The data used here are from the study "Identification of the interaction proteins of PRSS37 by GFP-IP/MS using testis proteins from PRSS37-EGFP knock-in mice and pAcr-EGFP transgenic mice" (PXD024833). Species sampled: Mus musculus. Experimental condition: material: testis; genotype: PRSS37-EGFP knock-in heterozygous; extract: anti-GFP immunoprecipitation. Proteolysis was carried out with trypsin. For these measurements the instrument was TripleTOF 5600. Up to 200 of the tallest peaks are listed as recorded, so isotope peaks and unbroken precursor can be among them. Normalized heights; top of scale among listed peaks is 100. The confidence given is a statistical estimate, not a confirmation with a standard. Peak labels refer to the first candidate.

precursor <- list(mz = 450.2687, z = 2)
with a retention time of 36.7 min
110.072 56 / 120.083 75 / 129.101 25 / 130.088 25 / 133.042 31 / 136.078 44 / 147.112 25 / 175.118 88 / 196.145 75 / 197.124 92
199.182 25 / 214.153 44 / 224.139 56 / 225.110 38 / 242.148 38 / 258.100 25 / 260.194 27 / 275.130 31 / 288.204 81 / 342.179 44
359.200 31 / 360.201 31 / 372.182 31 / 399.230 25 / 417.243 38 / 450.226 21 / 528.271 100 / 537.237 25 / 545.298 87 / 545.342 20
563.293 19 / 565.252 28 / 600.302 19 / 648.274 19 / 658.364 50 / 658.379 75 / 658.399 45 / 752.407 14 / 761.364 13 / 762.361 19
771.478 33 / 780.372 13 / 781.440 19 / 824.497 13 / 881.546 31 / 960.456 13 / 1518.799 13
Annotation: y1 = 175.118, a2 = 214.153, b2-H2O = 224.139, b2 = 242.148, y2 = 288.204, y3-H2O = 399.230, y3 = 417.243, y4-NH3 = 528.271, y4 = 545.298, y5 = 658.379, y6 = 771.478
Peptide: QLLQELR (confident, 98%)
Calculated monoisotopic mass: 898.5236 Da; Error: -0.9 ppm; Matched intensity: 37%; Neutral mass: 898.523 Da; Residues whose order the peaks leave open: none